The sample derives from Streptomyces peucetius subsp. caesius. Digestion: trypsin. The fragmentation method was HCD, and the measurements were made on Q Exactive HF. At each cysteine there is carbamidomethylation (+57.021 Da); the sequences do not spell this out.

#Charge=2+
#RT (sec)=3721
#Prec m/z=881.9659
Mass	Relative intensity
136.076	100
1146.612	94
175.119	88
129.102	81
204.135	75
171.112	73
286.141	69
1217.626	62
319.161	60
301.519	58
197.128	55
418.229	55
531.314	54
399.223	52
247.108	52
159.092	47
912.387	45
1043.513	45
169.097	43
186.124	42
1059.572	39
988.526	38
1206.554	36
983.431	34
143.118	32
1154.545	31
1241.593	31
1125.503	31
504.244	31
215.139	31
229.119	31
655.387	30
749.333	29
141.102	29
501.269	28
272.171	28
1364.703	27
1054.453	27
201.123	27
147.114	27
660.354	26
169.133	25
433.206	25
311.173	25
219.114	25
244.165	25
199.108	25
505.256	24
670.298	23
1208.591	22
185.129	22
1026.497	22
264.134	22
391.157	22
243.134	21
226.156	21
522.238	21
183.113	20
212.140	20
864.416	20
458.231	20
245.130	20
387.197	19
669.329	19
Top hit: LGLDFASANTLEIVDGK, confident
Mods: none | Molecular formula: C78H127N19O27 | Monoisotopic mass: 1761.9149 Da | Precursor mass error: +1.3 ppm | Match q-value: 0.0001
Identified fragments:
mz,ion
129.102,y1-H2O+
143.118,a2+
147.114,y1+
171.112,b2+
186.124,y2-H2O+
204.135,y2+
286.141,int(GLD)
319.161,y3+
399.223,b4+
418.229,y4+
433.206,int(GLDF)
531.314,y5+
660.354,y6+
988.526,y9+
1059.572,y10+
1146.612,y11+
1217.626,y12+
1364.703,y13+